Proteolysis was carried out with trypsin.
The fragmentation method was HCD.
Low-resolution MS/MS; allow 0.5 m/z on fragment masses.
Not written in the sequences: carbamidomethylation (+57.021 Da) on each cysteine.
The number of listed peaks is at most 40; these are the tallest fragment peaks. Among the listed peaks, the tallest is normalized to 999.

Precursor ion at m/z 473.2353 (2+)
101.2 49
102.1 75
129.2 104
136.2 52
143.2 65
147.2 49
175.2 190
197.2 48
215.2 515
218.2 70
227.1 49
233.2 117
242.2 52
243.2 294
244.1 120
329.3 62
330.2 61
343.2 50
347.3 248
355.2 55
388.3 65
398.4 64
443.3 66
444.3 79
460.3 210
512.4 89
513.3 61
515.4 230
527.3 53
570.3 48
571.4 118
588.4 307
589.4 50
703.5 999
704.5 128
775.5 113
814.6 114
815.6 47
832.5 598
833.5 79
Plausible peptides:
* IEDQLGDR | 0.99
PTMs: none | Molecular formula: C38H64N12O16 | Calculated monoisotopic mass: 944.4563 Da | Cleavages seen: 6 of 7 | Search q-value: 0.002 | Species: Deinococcus radiodurans | Neutral mass: 944.456 Da | Residues the ladder does not order: G6-D7
Matched peaks: 175.2 -> y1 | 215.2 -> a2 | 243.2 -> b2 | 329.3 -> y3-H2O | 347.3 -> y3 | 443.3 -> y4-NH3 | 460.3 -> y4 | 570.3 -> y5-H2O | 571.4 -> y5-NH3 or a5 | 588.4 -> y5 | 589.4 -> y5 isotope | 703.5 -> y6 | 704.5 -> y6 isotope | 832.5 -> y7 | 833.5 -> y7 isotope